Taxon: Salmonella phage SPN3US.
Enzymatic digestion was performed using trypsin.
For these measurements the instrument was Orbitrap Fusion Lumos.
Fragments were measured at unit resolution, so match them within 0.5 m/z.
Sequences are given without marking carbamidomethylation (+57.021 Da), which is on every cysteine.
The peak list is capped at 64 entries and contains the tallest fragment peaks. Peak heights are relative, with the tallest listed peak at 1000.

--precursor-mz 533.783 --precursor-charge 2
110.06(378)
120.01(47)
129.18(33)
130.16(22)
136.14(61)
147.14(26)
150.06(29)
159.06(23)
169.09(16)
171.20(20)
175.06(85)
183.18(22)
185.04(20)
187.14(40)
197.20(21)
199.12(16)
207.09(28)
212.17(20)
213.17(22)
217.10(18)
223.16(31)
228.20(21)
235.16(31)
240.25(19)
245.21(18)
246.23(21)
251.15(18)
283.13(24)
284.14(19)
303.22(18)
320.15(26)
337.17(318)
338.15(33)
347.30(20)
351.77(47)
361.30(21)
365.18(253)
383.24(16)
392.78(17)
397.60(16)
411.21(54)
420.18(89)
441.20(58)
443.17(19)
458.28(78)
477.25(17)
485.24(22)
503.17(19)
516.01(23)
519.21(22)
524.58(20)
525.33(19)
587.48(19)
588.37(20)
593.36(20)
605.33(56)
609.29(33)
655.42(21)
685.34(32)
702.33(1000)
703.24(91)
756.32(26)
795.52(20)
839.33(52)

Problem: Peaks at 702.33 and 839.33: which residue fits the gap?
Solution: For a gap of 137.00, the match is histidine (H), with residue mass 137.06.

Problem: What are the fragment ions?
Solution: 175.06 -> y1 +R, 361.30 -> y2 +W, 458.28 -> y3 +P, 605.33 -> y4 +F, 702.33 -> y5 +P, 351.77 -> y5++, 839.33 -> y6 +H, 420.18 -> y6++, 228.20 -> b3 +GGL, 365.18 -> b4 +H, 609.29 -> b6 +PF, 441.20 -> y3-NH3, 685.34 -> y5-NH3, 337.17 -> a4, 110.06 -> H immonium, 120.01 -> F immonium, 159.06 -> W immonium, 703.24 -> y5 M+1

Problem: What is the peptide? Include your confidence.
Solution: GGLHPFPWR (prob. 0.99)

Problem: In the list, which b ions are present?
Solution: b3, b4 and b6.

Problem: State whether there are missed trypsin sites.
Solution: No site was missed.

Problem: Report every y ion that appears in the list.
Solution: y1, y2, y3, y4, y5 and y6.